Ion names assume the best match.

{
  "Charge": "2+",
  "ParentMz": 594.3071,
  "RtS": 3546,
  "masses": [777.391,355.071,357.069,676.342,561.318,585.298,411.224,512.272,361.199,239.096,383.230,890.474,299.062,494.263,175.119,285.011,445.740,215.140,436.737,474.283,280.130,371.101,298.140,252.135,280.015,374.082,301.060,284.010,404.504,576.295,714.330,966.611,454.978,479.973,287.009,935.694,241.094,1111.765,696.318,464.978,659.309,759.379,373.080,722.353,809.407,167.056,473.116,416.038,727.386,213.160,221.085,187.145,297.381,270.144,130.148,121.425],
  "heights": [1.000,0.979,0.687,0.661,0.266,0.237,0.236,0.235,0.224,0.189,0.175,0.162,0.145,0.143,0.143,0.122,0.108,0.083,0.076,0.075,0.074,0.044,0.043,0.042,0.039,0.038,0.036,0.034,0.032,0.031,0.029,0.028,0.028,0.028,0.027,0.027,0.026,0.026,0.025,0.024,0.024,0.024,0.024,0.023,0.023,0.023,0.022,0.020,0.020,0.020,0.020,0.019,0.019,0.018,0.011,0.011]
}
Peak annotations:
| m/z | ion |
|---|---|
| 175.119 | y1 |
| 361.199 | y2 |
| 474.283 | y3 |
| 561.318 | y4 |
| 676.342 | y5 |
| 777.391 | y6 |
| 890.474 | y7 |
| 445.740 | y7^2 |
| 298.140 | b3 |
| 411.224 | b4 |
| 512.272 | b5 |
| 714.330 | b7 |
| 759.379 | y6-18 |
| 436.737 | y7-18^2 |
| 280.130 | b3-18 |
| 494.263 | b5-18 |
| 696.318 | b7-18 |
| 809.407 | b8-18 |
| 270.144 | a3 |
| 383.230 | a4 |
| 585.298 | precursor-18^2 |
| 187.145 | internal-LT-28 |
| 213.160 | internal-VL |
| 215.140 | internal-LT |
Leading candidate: [Gln->pyro-Glu]-QSVLTDSLWR - 99%
PTMs: cyclisation to pyroglutamate on the N-terminus
Chemical formula: C53H82N14O17
Error: +1.2 ppm
Backbone bonds with an ion: 7 of 9
From protein: Sorting nexin-4 (SNX4, O95219)
Residues: 96-105
Taxon: Homo sapiens
Precursor neutral mass: 1186.600 Da

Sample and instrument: Sample from Homo sapiens. Frag. method: HCD.